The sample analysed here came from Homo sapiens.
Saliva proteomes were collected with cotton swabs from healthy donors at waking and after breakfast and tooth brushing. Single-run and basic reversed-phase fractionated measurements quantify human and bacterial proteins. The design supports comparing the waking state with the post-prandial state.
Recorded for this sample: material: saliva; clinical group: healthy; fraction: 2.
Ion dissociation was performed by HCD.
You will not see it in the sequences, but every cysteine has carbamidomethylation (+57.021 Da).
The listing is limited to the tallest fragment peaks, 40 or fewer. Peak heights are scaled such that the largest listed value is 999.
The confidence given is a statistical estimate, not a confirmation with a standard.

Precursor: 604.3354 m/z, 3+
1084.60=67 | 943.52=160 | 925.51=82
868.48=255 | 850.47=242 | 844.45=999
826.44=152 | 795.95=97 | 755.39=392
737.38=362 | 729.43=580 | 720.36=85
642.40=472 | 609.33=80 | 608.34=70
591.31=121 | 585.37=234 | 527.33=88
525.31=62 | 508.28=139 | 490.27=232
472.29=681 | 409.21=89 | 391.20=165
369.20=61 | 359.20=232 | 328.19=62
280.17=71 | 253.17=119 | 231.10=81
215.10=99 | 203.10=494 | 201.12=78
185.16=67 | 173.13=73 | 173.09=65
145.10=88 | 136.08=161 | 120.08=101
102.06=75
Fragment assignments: 203.10 = y2; 359.20 = y3; 472.29 = y4; 585.37 = y5; 642.40 = y6; 729.43 = y7; 844.45 = y8; 943.52 = y9; 525.31 = b5; 755.39 = b7; 868.48 = b8; 826.44 = y8-H2O; 925.51 = y9-H2O; 409.21 = b4-NH3; 508.28 = b5-NH3; 608.34 = b6-H2O; 609.33 = b6-NH3; 737.38 = b7-H2O; 850.47 = b8-H2O; 795.95 = b15-H2O 2+; 173.13 = VT-CO internal; 201.12 = VT internal; 215.10 = VD internal; 231.10 = TE internal; 328.19 = LVD internal; 102.06 = Imm-E
Best candidate: QPVTVTELVDSGILRPS [0.99]
Modified residues: none
Cleavages seen: 10 of 16
Residues whose order the peaks leave open: Q1-V5, T6-E7, P16-S17